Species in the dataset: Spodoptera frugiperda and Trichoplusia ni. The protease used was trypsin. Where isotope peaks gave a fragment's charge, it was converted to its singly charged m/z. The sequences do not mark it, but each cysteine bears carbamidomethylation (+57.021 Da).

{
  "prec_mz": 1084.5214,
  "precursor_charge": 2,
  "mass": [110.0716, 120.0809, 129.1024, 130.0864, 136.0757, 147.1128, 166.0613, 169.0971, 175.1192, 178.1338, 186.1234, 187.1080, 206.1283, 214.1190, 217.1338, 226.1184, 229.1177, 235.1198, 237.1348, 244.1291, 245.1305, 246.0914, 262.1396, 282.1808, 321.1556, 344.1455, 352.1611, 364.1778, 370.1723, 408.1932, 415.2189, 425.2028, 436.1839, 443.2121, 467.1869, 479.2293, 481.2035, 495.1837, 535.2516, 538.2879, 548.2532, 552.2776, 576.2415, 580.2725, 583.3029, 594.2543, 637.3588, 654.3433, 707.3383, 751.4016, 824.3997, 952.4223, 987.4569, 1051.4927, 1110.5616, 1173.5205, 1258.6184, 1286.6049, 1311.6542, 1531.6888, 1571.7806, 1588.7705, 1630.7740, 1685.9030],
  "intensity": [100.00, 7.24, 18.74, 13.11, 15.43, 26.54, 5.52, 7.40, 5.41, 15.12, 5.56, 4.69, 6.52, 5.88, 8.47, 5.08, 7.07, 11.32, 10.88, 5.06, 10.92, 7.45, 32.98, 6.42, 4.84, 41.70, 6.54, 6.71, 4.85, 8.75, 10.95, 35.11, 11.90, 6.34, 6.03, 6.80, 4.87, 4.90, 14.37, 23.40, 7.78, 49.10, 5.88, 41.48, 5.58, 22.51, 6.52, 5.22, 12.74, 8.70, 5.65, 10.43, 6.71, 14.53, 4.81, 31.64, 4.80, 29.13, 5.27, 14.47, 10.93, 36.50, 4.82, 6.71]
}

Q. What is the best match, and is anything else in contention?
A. LDDVHPFYADLMNVLYDK
Probability: 0.99

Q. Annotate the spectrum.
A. 110.0716 is imm H | 552.2776 is a5 | 344.1455 is b3 | 580.2725 is b5 | 1588.7705 is y13 | 425.2028 is y3 | 262.1396 is y2 | 1173.5205 is b10 | 1286.6049 is b11 | 147.1128 is y1 | 538.2879 is y4 | 594.2543 is int(PFYAD) | 129.1024 is y1-H2O | 136.0757 is imm Y | 1531.6888 is b13 | 130.0864 is y1-NH3 | 707.3383 is int(PFYADL) | 235.1198 is int(HP) | 415.2189 is a4 | 245.1305 is int(PF) | 237.1348 is int(VH) | 408.1932 is int(PFY) | 751.4016 is y6 | 217.1338 is int(PF-CO) | 246.0914 is int(MN) | 120.0809 is imm F | 229.1177 is b2 | 479.2293 is int(PFYA) | 987.4569 is b8 | 352.1611 is int(DVH) | 637.3588 is y5 | 443.2121 is b4 | 467.1869 is int(DDVH) | 214.1190 is int(NV) | 824.3997 is b7 | 186.1234 is int(NV-CO) | 244.1291 is y2-H2O | 1258.6184 is a11

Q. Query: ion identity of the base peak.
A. mz=110.0716; ion=imm H; description=the immonium ion of histidine

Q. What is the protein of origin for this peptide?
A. Nucleolar GTP-binding protein 1 (LOC118279740, A0A9R0E2Y3, Spodoptera frugiperda), residues 72 to 89; the same sequence is also encoded elsewhere (other genes: 2).